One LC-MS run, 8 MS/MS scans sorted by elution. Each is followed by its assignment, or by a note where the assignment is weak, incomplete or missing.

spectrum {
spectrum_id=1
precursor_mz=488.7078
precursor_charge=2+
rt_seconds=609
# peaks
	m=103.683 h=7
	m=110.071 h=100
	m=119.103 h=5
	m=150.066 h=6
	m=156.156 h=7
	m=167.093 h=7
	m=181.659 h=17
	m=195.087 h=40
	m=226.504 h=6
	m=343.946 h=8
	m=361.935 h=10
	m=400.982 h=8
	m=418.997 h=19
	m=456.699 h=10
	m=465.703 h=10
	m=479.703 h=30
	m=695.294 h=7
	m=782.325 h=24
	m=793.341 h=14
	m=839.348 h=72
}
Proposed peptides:
#1 HGSSSGSS[Formyl]SR - 5%
#2 HGSSSGSSS[Formyl]R - 5%
#3 HGSS[Formyl]SGSSSR - 5%
#4 HGSSS[Formyl]GSSSR - 5%
#5 other - 80%
The peaks do not settle the modification site.
Peak annotations (top candidate): 110.071 is imm(H), 167.093 is a(2), 195.087 is b(2), 479.703 is precursor-H2O²⁺, 695.294 is y(7), 782.325 is y(8), 839.348 is y(9)

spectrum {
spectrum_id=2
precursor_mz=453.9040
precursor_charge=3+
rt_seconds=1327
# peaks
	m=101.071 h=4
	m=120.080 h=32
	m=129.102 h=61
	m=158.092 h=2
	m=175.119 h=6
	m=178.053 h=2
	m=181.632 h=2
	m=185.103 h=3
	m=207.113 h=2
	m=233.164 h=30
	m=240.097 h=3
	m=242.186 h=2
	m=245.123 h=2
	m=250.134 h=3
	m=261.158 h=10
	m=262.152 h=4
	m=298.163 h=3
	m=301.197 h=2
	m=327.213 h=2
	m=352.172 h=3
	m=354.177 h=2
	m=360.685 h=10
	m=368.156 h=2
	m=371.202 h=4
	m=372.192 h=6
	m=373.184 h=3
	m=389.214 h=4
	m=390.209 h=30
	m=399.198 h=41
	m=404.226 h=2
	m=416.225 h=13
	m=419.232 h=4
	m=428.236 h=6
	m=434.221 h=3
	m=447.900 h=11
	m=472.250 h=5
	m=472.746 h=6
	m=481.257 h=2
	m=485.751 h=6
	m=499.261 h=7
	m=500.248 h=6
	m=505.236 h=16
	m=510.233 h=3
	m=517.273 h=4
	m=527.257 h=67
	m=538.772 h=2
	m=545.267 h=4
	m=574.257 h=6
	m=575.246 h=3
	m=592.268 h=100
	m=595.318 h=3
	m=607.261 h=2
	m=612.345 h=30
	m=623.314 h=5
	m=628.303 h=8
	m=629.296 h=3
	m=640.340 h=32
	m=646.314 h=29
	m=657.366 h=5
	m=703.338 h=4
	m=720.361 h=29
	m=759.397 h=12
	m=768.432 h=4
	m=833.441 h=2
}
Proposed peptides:
#1 [Formyl]-RVDQLKSDQSR - 90%
Precursor error: -0.1 ppm; Share of listed intensity explained: 64%; Order not fixed by the main ion series: none
Peak annotations: 101.071 is imm(Q), 158.092 is y(1)-NH3, 175.119 is y(1), 185.103 is b(1), 242.186 is LK internal, 245.123 is y(2)-NH3, 262.152 is y(2), 352.172 is y(6)-NH3²⁺, 360.685 is y(6)²⁺, 371.202 is a(3), 373.184 is y(3)-NH3, 390.209 is y(3), 399.198 is b(3), 419.232 is b(7)-H2O²⁺, 428.236 is b(7)²⁺, 447.900 is precursor-H2O³⁺, 472.250 is y(8)-H2O²⁺, 472.746 is y(8)-NH3²⁺, 481.257 is y(8)²⁺, 485.751 is b(8)²⁺, 499.261 is a(4), 505.236 is y(4), 510.233 is b(4)-NH3, 527.257 is b(4), 538.772 is y(9)²⁺, 574.257 is y(5)-H2O, 575.246 is y(5)-NH3, 592.268 is y(5), 612.345 is a(5), 623.314 is b(5)-NH3, 640.340 is b(5), 703.338 is y(6)-NH3, 720.361 is y(6), 768.432 is b(6), 833.441 is y(7)

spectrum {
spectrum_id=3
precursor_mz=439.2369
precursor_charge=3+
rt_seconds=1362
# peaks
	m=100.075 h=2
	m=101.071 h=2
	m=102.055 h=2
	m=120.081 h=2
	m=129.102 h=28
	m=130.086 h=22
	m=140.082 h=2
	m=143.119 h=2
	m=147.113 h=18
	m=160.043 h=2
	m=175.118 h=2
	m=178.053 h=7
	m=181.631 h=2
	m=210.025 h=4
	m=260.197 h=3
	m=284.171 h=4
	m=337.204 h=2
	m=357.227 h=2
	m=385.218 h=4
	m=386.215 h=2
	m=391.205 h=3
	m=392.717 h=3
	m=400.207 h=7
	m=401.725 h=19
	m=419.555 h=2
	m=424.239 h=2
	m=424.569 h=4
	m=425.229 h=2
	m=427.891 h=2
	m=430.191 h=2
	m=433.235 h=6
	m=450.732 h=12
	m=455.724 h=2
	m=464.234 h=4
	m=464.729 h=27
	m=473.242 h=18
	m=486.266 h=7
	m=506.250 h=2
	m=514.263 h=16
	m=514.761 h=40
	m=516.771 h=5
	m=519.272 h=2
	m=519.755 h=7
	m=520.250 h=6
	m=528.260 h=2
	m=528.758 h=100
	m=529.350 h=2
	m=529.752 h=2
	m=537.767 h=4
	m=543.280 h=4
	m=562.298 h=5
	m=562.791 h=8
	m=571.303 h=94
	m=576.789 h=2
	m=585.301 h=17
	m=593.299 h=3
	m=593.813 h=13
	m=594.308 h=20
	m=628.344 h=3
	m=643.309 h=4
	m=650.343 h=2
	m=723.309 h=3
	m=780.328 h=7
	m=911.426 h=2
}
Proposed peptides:
#1 [Formyl]-VRTEEREQIK - 85%
#2 other - 15%
Precursor error: -0.2 ppm; Share of listed intensity explained: 53%; Order not fixed by the main ion series: V1-R2
Peak annotations: 100.075 is a(1), 101.071 is imm(Q), 102.055 is imm(E), 129.102 is y(1)-H2O, 130.086 is y(1)-NH3, 147.113 is y(1), 260.197 is y(2), 284.171 is b(2), 337.204 is y(5)²⁺, 357.227 is a(3), 385.218 is b(3), 391.205 is b(6)-H2O²⁺, 392.717 is y(6)-H2O²⁺, 400.207 is b(6)²⁺, 401.725 is y(6)²⁺, 433.235 is precursor-H2O³⁺, 455.724 is b(7)-H2O²⁺, 464.729 is b(7)²⁺, 486.266 is a(4), 514.263 is b(4), 516.771 is y(8)²⁺, 519.755 is b(8)-H2O²⁺, 520.250 is b(8)-NH3²⁺, 528.758 is b(8)²⁺, 576.789 is b(9)-NH3²⁺, 585.301 is b(9)²⁺, 643.309 is b(5), 911.426 is b(7)-NH3

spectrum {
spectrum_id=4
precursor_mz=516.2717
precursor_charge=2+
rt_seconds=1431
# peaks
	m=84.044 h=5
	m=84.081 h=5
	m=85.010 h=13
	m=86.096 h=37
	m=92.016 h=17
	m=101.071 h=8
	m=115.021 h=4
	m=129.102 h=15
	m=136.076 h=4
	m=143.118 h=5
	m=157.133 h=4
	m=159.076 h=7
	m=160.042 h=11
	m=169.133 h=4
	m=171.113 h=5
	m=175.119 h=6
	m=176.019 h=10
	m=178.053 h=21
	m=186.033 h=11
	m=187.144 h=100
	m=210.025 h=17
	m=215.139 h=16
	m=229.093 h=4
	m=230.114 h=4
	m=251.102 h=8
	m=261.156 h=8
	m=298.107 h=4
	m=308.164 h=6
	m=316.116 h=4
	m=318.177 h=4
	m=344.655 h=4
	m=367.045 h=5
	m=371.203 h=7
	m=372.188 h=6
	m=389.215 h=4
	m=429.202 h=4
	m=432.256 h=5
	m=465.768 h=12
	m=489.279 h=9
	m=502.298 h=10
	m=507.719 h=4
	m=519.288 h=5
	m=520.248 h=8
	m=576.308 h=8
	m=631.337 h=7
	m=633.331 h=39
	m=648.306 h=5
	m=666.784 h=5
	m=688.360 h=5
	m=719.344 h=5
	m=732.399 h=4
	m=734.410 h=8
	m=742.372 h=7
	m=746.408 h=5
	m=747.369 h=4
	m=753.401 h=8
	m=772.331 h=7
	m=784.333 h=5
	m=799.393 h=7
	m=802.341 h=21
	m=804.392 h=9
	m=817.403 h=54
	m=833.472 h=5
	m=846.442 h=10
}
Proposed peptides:
#1 TIEE[Carbamidomethyl]LQNK - 40%
#2 TIE[Carbamidomethyl]ELQNK - 35%
#3 other - 25%
The peaks do not settle the modification site.
Peak annotations (top candidate): 84.044 is imm(E-H2O), 84.081 is imm(K-NH3), 86.096 is imm(L/I), 101.071 is imm(Q), 129.102 is y(1)-H2O, 187.144 is a(2), 215.139 is b(2), 261.156 is y(2), 371.203 is y(3)-H2O, 372.188 is y(3)-NH3, 389.215 is y(3), 502.298 is y(4), 688.360 is y(5), 799.393 is y(6)-H2O, 817.403 is y(6)

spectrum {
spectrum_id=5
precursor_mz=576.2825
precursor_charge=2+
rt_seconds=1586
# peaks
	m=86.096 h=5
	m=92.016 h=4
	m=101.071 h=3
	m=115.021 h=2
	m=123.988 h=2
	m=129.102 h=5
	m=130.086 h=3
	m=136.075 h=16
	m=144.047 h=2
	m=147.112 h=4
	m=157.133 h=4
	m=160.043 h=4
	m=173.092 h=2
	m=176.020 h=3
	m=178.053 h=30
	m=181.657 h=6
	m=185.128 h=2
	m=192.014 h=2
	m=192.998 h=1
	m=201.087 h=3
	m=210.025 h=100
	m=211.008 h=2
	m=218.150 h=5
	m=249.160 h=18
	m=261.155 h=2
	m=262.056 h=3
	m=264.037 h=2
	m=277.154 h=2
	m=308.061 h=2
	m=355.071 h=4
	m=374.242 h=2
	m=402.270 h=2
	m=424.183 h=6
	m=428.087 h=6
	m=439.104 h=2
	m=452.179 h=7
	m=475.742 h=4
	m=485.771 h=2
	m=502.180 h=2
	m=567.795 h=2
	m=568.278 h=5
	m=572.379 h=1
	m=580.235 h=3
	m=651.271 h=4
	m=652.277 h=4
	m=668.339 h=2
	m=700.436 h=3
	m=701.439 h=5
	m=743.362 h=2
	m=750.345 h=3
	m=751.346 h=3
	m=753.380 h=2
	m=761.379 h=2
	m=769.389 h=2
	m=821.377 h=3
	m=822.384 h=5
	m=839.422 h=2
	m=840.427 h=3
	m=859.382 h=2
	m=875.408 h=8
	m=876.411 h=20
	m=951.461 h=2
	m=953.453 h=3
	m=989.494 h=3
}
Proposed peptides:
#1 LYNE[Carbamidomethyl]VAEEK - 25%
#2 LYNEVAE[Carbamidomethyl]EK - 20%
#3 YIDQEELNK - 10%
#4 LYNEVAEE[Carbamidomethyl]K - 5%
#5 other - 40%
Peak annotations (top candidate): 86.096 is imm(L/I), 129.102 is y(1)-H2O, 130.086 is y(1)-NH3, 136.075 is imm(Y), 147.112 is y(1), 249.160 is a(2), 277.154 is b(2), 743.362 is y(6)-H2O, 859.382 is b(7)-NH3, 875.408 is y(7), 876.411 is b(7)

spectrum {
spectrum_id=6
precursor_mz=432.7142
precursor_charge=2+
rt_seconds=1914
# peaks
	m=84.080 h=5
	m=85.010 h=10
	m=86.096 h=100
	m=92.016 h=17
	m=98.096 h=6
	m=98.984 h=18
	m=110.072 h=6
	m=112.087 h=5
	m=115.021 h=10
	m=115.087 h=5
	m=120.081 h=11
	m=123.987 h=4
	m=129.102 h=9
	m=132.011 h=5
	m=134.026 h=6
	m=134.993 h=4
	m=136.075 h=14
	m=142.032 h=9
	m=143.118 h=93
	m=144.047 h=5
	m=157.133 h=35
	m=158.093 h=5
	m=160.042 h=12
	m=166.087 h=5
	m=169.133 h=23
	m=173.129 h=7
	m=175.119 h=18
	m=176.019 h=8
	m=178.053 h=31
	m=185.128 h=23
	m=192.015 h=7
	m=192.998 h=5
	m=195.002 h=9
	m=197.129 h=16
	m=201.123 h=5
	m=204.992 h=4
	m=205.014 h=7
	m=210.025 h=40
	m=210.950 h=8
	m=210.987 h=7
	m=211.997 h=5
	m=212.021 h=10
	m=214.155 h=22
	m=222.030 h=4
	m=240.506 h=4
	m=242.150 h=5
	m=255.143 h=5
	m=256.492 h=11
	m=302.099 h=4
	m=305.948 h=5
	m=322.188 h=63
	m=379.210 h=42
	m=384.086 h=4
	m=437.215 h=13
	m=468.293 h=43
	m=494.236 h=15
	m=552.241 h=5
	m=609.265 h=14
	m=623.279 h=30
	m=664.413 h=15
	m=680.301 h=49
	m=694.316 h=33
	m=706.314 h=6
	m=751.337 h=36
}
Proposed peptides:
#1 LAADD[Carbamidomethyl]FR - 40%
#2 LAAD[Carbamidomethyl]DFR - 35%
#3 other - 25%
The peaks do not settle the modification site.
Peak annotations (top candidate): 86.096 is imm(L/I), 112.087 is imm(R-NH3), 120.081 is imm(F), 157.133 is a(2), 158.093 is y(1)-NH3, 175.119 is y(1), 185.128 is b(2), 322.188 is y(2), 494.236 is y(3), 609.265 is y(4), 680.301 is y(5), 751.337 is y(6)

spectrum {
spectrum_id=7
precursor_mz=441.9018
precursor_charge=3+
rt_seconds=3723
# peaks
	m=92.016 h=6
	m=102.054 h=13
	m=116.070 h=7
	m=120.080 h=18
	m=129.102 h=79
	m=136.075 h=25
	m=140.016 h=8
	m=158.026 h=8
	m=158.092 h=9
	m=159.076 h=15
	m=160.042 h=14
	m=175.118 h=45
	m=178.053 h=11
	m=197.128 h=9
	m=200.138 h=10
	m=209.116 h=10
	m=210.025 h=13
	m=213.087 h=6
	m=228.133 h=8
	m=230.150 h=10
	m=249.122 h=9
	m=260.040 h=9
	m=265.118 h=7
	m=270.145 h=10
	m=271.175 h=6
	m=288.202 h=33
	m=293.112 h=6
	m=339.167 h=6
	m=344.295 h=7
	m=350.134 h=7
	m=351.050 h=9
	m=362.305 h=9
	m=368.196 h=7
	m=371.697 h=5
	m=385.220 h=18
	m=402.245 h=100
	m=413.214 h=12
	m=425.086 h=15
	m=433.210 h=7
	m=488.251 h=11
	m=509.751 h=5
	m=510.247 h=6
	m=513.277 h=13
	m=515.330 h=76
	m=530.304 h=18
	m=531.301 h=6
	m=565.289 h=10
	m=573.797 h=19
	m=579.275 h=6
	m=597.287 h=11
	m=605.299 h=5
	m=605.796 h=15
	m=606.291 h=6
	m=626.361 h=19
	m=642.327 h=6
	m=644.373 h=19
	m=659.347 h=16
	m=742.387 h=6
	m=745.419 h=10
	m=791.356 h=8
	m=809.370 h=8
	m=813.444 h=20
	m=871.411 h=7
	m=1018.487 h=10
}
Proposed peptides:
#1 [Carbamidomethyl]-TKYETELNLR - 65%
#2 TKYE[Carbamidomethyl]TELNLR - 5%
#3 other - 30%
The peaks do not settle the modification site.
Peak annotations (top candidate): 102.054 is imm(E), 136.075 is imm(Y), 158.092 is y(1)-NH3, 159.076 is b(1), 175.118 is y(1), 200.138 is LN-CO internal, 228.133 is LN internal, 265.118 is YE-CO internal, 270.145 is b(2)-NH3, 271.175 is y(2)-NH3, 288.202 is y(2), 293.112 is YE internal, 385.220 is y(3)-NH3, 402.245 is y(3), 433.210 is b(3)-NH3, 509.751 is b(8)-H2O²⁺, 515.330 is y(4), 579.275 is b(4), 626.361 is y(5)-H2O, 644.373 is y(5), 745.419 is y(6), 791.356 is b(6)-H2O, 809.370 is b(6), 1018.487 is b(8)-H2O

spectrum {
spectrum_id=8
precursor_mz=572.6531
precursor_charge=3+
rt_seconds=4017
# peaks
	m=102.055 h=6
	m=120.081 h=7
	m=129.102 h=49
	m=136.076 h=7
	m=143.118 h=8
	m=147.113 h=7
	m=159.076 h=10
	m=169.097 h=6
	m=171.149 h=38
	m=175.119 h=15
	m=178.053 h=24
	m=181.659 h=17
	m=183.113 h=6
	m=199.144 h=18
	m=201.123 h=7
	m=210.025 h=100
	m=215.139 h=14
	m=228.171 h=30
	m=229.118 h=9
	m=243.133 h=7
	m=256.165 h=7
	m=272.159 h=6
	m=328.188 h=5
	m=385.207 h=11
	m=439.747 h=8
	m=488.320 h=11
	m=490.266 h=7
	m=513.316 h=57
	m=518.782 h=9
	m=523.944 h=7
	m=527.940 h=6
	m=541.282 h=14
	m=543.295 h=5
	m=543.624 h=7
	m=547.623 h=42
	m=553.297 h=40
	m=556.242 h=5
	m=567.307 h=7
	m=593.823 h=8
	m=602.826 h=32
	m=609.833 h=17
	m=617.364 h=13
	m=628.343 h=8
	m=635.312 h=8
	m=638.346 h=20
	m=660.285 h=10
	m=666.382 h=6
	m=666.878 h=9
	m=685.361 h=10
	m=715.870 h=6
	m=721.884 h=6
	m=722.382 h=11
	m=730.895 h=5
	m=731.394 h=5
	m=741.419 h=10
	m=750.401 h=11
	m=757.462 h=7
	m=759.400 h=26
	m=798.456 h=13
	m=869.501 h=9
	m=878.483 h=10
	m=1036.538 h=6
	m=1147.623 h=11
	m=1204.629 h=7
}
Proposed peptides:
#1 VVE[Carbamidomethyl]IAPATHLDPQLR - 20%
#2 VVEIAPATHLD[Carbamidomethyl]PQLR - 15%
#3 VVEIAPATH[Carbamidomethyl]LDPQLR - 10%
#4 [Carbamidomethyl]-VVEIAPATHLDPQLR - 5%
#5 other - 50%
The peaks do not settle the modification site.
Peak annotations (top candidate): 171.149 is a(2), 175.119 is y(1), 199.144 is b(2), 385.207 is b(3), 439.747 is y(7)²⁺, 490.266 is y(8)²⁺, 513.316 is y(4), 609.833 is y(11)²⁺, 628.343 is y(5), 635.312 is PATHLD internal, 666.382 is b(6), 741.419 is y(6), 750.401 is y(13)-H2O²⁺, 759.400 is y(13)²⁺, 878.483 is y(7), 1147.623 is y(10)

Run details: The sample originates from Mus musculus. Digestion protease: trypsin. Precursors were fragmented using HCD; instrument: Orbitrap Eclipse.